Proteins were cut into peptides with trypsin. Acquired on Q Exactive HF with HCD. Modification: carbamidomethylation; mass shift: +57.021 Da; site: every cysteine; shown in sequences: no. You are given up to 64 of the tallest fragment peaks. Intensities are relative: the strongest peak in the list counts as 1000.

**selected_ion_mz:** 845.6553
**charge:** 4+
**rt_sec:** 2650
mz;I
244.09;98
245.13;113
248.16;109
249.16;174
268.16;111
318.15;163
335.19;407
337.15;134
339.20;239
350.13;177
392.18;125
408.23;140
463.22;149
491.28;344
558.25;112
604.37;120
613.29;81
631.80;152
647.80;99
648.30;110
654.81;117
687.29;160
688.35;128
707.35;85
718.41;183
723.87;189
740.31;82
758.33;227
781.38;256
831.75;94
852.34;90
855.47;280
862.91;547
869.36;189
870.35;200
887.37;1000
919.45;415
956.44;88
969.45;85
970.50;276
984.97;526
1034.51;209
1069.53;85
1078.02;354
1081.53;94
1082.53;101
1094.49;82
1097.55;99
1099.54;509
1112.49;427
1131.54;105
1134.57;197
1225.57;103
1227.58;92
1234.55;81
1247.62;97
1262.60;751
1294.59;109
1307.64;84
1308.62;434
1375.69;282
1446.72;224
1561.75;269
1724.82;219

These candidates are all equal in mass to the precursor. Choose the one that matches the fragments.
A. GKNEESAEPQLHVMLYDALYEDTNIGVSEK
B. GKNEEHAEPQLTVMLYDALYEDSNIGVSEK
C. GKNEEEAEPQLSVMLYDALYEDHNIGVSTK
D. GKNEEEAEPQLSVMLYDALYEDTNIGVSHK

C
Matching b and y ions: 1 for A, 2 for B, 31 for C and 26 for D.

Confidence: 0.99
Peak annotations:
| m/z | ion |
|---|---|
| 248.16 | y2+ |
| 335.19 | y3+ |
| 491.28 | y5+ |
| 604.37 | y6+ |
| 718.41 | y7+ |
| 855.47 | y8+ |
| 970.50 | y9+ |
| 1099.54 | y10+ |
| 1262.60 | y11+ |
| 631.80 | y11++ |
| 1375.69 | y12+ |
| 688.35 | y12++ |
| 1446.72 | y13+ |
| 723.87 | y13++ |
| 1561.75 | y14+ |
| 781.38 | y14++ |
| 1724.82 | y15+ |
| 862.91 | y15++ |
| 919.45 | y16++ |
| 984.97 | y17++ |
| 1034.51 | y18++ |
| 1078.02 | y19++ |
| 1134.57 | y20++ |
| 831.75 | y22+++ |
| 558.25 | b5+ |
| 687.29 | b6+ |
| 758.33 | b7+ |
| 887.37 | b8+ |
| 1112.49 | b10+ |
| 1225.57 | b11+ |
| 613.29 | b11++ |
| 1081.53 | y10-H2O+ |
| 740.31 | b7-H2O+ |
| 869.36 | b8-H2O+ |
| 870.35 | b8-NH3+ |
| 1294.59 | b12-H2O+ |
| 647.80 | b12-H2O++ |
| 244.09 | int(NE) |
| 245.13 | int(ML) |
| 318.15 | int(SVM) |
| 339.20 | int(PQL) |
| 350.13 | int(YDA) |
| 392.18 | int(LYD) |
| 463.22 | int(LYDA) |
| 648.30 | b12-H2O++ isotope |
| 1082.53 | y10-H2O+ isotope |